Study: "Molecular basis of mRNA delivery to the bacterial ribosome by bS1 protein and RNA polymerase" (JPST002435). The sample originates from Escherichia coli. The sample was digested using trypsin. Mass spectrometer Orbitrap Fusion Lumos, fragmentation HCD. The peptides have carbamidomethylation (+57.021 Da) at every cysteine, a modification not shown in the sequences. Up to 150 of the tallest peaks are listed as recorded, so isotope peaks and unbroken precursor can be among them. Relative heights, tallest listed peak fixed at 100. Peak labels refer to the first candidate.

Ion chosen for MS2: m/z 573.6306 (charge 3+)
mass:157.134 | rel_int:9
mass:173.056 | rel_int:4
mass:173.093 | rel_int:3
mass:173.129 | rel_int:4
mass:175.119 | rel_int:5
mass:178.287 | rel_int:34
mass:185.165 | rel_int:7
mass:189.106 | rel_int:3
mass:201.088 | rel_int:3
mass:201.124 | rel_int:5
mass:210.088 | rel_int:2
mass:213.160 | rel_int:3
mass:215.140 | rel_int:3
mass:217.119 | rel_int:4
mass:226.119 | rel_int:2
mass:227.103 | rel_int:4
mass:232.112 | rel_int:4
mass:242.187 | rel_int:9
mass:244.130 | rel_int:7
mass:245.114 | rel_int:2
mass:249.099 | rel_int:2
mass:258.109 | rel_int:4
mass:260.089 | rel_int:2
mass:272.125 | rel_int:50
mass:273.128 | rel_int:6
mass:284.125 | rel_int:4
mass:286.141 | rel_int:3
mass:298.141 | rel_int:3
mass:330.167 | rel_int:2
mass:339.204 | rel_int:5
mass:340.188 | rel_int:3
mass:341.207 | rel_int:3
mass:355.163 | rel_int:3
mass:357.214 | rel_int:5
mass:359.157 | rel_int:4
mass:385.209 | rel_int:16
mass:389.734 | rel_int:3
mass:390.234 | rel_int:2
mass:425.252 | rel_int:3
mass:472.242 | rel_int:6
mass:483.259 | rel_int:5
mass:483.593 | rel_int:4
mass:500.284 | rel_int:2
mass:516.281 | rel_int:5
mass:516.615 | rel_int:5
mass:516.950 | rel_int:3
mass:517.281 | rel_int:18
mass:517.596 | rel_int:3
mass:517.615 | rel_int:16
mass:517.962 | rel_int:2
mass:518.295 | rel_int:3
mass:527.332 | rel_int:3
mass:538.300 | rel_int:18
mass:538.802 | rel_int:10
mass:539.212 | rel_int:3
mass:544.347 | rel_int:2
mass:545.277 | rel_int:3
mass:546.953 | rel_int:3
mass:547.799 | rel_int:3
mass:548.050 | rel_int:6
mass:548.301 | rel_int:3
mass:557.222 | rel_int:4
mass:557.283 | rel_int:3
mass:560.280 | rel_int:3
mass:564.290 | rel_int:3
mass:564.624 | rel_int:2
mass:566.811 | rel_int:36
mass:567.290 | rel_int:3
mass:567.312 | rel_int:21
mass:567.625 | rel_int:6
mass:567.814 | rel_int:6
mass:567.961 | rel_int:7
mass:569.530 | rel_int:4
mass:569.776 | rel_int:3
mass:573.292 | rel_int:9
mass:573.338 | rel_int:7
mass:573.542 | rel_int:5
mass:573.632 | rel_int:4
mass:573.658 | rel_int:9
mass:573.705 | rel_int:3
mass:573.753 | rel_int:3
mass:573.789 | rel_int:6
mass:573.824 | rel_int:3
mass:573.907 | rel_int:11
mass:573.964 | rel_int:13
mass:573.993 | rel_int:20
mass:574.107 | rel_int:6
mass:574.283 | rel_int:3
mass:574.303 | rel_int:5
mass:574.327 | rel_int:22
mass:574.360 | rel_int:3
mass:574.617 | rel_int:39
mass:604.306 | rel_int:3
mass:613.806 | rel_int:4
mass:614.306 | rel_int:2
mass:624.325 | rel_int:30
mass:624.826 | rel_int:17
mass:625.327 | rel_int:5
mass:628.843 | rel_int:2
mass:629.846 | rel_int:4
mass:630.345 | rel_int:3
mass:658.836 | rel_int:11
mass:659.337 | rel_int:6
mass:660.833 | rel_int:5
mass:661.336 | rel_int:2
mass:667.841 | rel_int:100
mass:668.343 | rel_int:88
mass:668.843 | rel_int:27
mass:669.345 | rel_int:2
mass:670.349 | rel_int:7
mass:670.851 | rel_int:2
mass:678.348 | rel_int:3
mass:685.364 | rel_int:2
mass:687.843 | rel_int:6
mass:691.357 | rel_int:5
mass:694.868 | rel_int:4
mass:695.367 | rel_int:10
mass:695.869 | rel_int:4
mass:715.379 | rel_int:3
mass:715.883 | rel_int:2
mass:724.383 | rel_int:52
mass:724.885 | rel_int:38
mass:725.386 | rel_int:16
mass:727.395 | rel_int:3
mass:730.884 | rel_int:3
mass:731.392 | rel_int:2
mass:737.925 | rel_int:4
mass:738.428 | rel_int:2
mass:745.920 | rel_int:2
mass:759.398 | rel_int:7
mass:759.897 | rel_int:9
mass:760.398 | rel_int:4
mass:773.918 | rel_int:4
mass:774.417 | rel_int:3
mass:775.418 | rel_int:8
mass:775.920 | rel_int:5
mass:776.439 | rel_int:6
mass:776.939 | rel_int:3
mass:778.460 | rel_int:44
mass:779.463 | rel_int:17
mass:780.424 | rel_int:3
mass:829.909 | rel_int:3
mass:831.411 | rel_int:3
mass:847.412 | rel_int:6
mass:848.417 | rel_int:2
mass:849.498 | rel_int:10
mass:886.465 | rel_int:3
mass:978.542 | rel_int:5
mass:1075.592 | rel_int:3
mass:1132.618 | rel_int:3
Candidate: unknown
Precursor neutral mass: 1717.870 Da